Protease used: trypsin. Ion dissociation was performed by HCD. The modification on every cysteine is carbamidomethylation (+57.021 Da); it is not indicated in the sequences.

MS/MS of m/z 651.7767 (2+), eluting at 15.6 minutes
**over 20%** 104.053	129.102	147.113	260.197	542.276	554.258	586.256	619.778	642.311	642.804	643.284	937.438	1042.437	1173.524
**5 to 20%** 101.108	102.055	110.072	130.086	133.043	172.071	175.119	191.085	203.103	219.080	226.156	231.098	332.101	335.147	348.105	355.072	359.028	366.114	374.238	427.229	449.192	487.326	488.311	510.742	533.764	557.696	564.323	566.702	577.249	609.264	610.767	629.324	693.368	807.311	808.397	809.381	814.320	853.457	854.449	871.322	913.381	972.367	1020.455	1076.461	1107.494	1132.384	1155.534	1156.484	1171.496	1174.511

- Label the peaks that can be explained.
  147.113 y_1 +K; 564.323 y_4 +NFR; 693.368 y_5 +E; 808.397 y_6 +D; 937.438 y_7 +E; 1171.496 y_9 +SM[+15.9949]; 586.256 y_9++; 219.080 b_2 +MS; 366.114 b_3 +M[+15.9949]; 129.102 y_1-H2O; 130.086 y_1-NH3; 554.258 y_9-CH4SO++; 577.249 y_9-H2O++; 348.105 b_3-H2O; 191.085 a_2; 619.778 parent-CH4SO++; 101.108 immonium K; 102.055 immonium E; 104.053 immonium M

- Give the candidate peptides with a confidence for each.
  MSM[+15.9949]EDENFRK, probability 0.99

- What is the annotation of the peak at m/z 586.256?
  For m/z 586.256, the assignment is y_9++: the last 9 residues (SMEDENFRK), charge 2+.

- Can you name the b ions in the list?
  b2 and b3.